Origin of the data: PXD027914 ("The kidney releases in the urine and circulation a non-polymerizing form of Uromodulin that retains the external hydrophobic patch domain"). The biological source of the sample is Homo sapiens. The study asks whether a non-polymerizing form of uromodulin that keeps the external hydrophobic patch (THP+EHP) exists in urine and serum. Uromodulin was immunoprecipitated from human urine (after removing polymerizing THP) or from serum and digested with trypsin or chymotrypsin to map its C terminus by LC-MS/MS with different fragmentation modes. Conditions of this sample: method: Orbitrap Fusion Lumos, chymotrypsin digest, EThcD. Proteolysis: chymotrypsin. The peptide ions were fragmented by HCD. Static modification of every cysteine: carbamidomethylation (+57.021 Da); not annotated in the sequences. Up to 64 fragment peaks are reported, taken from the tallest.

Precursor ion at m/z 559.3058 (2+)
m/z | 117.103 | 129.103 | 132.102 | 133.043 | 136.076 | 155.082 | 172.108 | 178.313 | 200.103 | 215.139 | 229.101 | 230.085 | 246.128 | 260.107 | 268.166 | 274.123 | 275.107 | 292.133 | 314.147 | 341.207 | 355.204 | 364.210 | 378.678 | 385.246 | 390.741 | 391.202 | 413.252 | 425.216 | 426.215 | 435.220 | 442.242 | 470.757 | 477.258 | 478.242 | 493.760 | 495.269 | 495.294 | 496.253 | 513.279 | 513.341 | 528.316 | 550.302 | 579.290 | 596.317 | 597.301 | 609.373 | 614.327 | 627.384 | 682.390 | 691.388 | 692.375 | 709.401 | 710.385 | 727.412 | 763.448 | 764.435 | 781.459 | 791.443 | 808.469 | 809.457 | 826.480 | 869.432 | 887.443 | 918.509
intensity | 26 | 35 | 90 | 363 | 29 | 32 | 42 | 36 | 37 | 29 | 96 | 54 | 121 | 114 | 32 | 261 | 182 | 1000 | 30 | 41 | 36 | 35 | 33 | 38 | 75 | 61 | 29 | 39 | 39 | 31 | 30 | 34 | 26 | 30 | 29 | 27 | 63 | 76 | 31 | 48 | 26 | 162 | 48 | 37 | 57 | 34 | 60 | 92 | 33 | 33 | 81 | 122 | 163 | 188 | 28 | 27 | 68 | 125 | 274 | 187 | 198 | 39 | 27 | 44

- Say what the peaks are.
  292.133 -> y2+, 133.043 -> C(cam) immonium, 808.469 -> b8-H2O+, 274.123 -> y2-H2O+, 826.480 -> b8+, 727.412 -> b7+, 809.457 -> b8-NH3+, 710.385 -> b7-NH3+, 550.302 -> parent-H2O++, 709.401 -> b7-H2O+, 260.107 -> internal VC, 132.102 -> y1+, 496.253 -> b5-NH3+, 391.202 -> y3+, 614.327 -> b6+, 597.301 -> b6-NH3+, 918.509 -> y8+, 172.108 -> a2+, 425.216 -> b4-NH3+, 385.246 -> internal ATLV, 200.103 -> b2+, 596.317 -> b6-H2O+, 355.204 -> b7-H2O++, 364.210 -> b7++, 513.279 -> b5+, 442.242 -> b4+, 314.147 -> b3+, 215.139 -> internal TL, 493.760 -> b9++

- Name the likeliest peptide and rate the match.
  QANKATLVCL (0.99)

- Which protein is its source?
  Immunoglobulin lambda-1 light chain (P0DOX8), residues 130 to 139; the same sequence is also encoded elsewhere (other genes: 7).

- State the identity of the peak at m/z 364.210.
  The ion b7++ accounts for m/z 364.210: the first 7 residues (QANKATL), charge 2+.

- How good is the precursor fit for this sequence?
  Calculated m/z: 559.3053; error: +0.8 ppm.